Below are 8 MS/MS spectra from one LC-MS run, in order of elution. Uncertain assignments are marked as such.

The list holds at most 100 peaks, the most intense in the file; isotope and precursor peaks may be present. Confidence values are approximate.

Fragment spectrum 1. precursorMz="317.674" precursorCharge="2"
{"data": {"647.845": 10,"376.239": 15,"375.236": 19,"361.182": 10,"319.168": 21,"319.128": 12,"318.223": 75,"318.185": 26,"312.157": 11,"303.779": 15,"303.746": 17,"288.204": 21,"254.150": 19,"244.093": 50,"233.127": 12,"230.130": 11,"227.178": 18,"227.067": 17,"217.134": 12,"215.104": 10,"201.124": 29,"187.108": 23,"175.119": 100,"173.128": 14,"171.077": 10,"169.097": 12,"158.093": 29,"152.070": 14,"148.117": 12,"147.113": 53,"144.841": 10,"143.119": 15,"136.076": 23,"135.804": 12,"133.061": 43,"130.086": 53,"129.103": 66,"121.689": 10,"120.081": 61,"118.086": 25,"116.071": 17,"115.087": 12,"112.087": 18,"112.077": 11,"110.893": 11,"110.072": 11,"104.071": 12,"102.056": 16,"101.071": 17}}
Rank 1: no reliable match

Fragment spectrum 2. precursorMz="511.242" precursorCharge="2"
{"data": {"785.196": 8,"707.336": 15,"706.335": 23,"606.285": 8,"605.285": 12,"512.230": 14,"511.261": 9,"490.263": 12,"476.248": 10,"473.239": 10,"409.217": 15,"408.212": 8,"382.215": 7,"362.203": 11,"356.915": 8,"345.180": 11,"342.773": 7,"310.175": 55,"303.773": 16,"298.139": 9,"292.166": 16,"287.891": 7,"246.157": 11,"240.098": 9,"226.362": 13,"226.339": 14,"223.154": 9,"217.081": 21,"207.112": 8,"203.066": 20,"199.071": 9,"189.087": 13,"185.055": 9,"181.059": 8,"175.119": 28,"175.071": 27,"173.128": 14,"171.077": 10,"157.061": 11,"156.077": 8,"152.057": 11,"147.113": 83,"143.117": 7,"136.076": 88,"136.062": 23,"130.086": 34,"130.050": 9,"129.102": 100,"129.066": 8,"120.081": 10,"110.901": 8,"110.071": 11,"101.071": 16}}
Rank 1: DSLTDQNTK [98%]
Chemical formula: C40H68N12O19
Fragment matches: 101.071: immonium Q, 129.102: y1-H2O, 130.086: y1-NH3, 147.113: y1, 175.071: a2, 185.055: b2-H2O, 203.066: b2, 298.139: b3-H2O, 345.180: y3-NH3, 362.203: y3, 473.239: y4-NH3, 490.263: y4, 605.285: y5, 606.285: y5 isotope, 706.335: y6, 707.336: y6 isotope

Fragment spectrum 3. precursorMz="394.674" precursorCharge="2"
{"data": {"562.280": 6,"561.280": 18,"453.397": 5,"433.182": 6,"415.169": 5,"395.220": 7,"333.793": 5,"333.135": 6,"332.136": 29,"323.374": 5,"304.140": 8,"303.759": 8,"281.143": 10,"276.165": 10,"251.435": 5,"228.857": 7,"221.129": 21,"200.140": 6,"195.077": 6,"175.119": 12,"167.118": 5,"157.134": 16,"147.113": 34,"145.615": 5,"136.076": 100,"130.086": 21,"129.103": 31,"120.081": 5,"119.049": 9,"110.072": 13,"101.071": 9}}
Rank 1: unassigned

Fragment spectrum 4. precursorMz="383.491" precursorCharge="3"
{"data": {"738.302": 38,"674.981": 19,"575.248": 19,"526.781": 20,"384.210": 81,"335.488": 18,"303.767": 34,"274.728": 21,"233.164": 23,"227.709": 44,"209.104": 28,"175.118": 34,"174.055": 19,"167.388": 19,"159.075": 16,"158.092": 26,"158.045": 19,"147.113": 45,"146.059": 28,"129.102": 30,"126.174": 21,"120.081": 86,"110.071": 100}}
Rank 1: not identified

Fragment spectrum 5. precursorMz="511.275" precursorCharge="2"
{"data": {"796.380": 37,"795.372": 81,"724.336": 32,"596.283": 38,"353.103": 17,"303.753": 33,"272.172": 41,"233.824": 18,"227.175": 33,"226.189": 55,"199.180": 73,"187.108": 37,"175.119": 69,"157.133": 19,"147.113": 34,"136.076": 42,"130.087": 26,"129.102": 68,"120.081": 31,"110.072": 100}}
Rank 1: LLAQGNSYR [90%]
Chemical formula: C44H72N14O14
Fragment matches: 136.076: immonium Y, 175.119: y1, 199.180: a2, 227.175: b2, 596.283: y5, 724.336: y6, 795.372: y7, 796.380: y7 isotope

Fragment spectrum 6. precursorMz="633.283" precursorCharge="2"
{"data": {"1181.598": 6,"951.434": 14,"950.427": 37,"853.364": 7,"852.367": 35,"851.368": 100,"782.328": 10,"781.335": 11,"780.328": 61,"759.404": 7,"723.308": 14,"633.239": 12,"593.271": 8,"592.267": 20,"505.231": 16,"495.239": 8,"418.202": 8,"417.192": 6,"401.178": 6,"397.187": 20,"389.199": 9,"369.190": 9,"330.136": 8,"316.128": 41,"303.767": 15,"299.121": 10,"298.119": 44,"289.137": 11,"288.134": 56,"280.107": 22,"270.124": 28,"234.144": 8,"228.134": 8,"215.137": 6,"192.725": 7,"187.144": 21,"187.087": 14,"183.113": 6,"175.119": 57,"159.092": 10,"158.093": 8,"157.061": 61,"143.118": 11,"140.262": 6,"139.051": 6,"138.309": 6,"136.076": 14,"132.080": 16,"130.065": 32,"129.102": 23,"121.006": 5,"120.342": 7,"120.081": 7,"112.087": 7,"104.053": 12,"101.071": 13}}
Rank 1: not identified

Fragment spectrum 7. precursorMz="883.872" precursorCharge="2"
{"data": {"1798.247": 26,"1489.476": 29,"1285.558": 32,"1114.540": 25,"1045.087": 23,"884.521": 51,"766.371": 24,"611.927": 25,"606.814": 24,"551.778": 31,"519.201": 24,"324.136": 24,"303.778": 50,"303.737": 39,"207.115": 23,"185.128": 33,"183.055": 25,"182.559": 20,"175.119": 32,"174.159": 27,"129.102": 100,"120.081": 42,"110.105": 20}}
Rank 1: unidentified

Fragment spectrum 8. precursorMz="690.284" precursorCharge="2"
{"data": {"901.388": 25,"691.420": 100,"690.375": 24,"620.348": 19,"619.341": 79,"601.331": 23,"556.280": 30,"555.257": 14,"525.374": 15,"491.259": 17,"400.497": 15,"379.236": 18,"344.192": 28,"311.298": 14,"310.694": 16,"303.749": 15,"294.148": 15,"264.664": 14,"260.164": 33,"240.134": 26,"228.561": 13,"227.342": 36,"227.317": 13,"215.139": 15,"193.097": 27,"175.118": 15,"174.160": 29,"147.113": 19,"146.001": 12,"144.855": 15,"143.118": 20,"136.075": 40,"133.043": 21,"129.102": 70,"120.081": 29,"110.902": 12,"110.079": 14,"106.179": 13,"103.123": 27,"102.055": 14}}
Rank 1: no reliable match

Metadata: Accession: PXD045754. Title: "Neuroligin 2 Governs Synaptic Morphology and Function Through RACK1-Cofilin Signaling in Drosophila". The sample was sourced from Drosophila melanogaster. Recorded for this sample: extract: affinity pull-down. Digestion enzyme: trypsin. Spectra were recorded on Q Exactive using HCD fragmentation.